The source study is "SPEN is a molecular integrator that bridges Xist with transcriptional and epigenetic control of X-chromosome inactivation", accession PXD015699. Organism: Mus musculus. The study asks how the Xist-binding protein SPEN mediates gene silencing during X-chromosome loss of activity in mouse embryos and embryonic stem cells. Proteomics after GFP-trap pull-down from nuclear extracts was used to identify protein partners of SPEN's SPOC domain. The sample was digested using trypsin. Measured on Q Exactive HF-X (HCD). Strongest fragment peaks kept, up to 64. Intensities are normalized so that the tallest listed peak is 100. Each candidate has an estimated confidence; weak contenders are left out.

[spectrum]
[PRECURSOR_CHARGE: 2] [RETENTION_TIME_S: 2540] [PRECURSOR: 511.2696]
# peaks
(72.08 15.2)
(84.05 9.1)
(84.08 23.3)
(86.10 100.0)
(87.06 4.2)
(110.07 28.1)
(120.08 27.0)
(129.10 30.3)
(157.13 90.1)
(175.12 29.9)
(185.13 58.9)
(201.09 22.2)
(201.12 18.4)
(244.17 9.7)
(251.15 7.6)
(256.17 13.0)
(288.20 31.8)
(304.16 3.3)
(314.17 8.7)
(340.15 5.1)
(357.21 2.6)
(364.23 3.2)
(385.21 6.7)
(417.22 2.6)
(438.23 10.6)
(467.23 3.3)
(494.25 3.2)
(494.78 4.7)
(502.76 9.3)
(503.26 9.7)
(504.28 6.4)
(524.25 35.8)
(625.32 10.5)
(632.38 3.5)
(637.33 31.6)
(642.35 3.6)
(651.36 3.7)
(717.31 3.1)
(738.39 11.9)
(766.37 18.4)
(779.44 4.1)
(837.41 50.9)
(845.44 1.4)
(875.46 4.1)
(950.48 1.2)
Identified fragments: 175.12 = y1 +R, 304.16 = y2 +E, 467.23 = y3 +Y, 524.25 = y4 +G, 637.33 = y5 +L, 766.37 = y6 +E, 837.41 = y7 +A, 185.13 = b2 +AL, 256.17 = b3 +A, 385.21 = b4 +E, 157.13 = a2, 357.21 = a4, 502.76 = prec-NH3++, 201.09 = AE internal, 314.17 = LAE internal, 84.05 = immonium E-H2O, 86.10 = immonium L/I
Likeliest peptide: ALAELGYER, 99%
Chemical formula: C45H72N12O15; Calculated monoisotopic mass: 1020.5240 Da; Intensity explained: 63%; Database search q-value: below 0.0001; Taxon: Mus musculus; Residues the ladder does not order: A1-L2